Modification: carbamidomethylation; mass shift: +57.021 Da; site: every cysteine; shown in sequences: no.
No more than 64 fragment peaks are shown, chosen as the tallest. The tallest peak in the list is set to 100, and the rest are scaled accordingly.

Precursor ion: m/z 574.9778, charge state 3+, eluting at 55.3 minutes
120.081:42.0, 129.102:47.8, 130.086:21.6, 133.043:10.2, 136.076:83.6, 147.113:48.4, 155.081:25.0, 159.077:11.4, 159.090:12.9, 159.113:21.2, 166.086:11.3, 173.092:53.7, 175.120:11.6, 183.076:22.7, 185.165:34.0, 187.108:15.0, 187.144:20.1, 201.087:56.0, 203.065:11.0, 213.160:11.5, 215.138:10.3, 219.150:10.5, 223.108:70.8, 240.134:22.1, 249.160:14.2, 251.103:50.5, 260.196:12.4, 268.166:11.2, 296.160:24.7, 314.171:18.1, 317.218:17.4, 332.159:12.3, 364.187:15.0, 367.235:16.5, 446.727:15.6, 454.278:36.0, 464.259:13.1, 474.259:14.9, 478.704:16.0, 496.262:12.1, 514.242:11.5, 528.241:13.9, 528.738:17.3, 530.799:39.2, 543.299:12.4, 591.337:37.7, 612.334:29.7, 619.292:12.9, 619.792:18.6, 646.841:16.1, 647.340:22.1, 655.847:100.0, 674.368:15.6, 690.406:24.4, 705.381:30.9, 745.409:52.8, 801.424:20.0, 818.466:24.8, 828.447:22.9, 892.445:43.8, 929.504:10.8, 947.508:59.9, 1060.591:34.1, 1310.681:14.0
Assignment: EALVSYLEQVHHGIK (prob. 0.99)
Formula: C78H123N21O23
Calculated mass: 1721.9101 Da
Mass error: +0.9 ppm
Intensity explained: 67%
Cleavages seen: 13 of 14
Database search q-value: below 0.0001
From protein: Carboxypeptidase E (cpn1, A0A8C4DKV8)
Protein positions: 331-345
Organism: Dicentrarchus labrax
Residues the ladder does not order: E1-A2
Interpreted peaks: y1-H2O = 129.102, y1-NH3 = 130.086, Y immonium = 136.076, y1 = 147.113, y3^2 = 159.113, a2 = 173.092, b2-H2O = 183.076, internal LV-CO = 185.165, internal VS = 187.108, b2 = 201.087, internal LV = 213.160, internal SY-CO = 223.108, internal SY = 251.103, y2 = 260.196, b3-H2O = 296.160, b3 = 314.171, y3 = 317.218, internal SYL = 364.187, y4 = 454.278, y8^2 = 474.259, y9^2 = 530.799, y5 = 591.337, y10^2 = 612.334, y11-H2O^2 = 646.841, y11-H2O^2+i = 647.340, y11^2 = 655.847, y6 = 690.406, y12^2 = 705.381, y7 = 818.466, y8-H2O = 929.504, y8 = 947.508, y9 = 1060.591, y11 = 1310.681

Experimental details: In terms of species, the sample is from Dicentrarchus labrax. Sample conditions: material: blood serum. Digest: trypsin. The experiment used Orbitrap Exploris 480 as its mass spectrometer.